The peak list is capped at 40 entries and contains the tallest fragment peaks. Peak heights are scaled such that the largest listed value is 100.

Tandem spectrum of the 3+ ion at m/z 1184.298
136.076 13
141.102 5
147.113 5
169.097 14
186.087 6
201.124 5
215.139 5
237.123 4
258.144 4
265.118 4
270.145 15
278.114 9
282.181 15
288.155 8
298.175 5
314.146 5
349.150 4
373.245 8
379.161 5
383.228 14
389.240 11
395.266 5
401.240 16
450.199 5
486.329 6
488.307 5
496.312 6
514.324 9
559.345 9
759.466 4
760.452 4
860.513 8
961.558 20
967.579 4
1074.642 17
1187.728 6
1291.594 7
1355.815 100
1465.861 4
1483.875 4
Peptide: LSSLIFEGDAEELTLTYNAQPALLTTSIAVLEK, 0.99
Mods: none
Chemical formula: C160H260N36O54
Calculated mass: 3549.8706 Da
Share of listed intensity explained: 95%
Bonds covered: 15 of 32
Observed mass: 3549.872 Da
Order not fixed by the main ion series: L1-S2, F6-A19, P21-A22, S27-I28, L31-E32
Peak identities: 136.076 Y immonium | 141.102 int PA-CO | 147.113 y1 | 169.097 int PA | 186.087 int NA | 201.124 b2 | 215.139 int LT | 237.123 int TY-CO | 258.144 y2-H2O | 265.118 int TY | 270.145 b3-H2O | 278.114 int YN | 282.181 int PAL | 288.155 b3 | 314.146 int NAQ | 349.150 int YNA | 373.245 a4 | 379.161 int TYN | 383.228 b4-H2O | 389.240 y3 | 395.266 int PALL | 401.240 b4 | 450.199 int TYNA | 486.329 a5 | 488.307 y4 | 496.312 b5-H2O | 514.324 b5 | 559.345 y5 | 759.466 y7 | 860.513 y8 | 961.558 y9 | 1074.642 y10 | 1187.728 y11 | 1355.815 y13 | 1465.861 y14-H2O | 1483.875 y14

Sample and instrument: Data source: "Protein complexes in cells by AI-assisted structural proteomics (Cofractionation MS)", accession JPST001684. The analysed material came from Bacillus subtilis subsp. subtilis str. 168. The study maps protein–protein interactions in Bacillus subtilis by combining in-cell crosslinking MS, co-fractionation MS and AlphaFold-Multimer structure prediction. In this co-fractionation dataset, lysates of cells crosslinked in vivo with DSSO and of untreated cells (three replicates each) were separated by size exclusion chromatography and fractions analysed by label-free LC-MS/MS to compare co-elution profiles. Sample conditions: strain: 168. Digestion was done with trypsin. Acquisition was done on Q Exactive.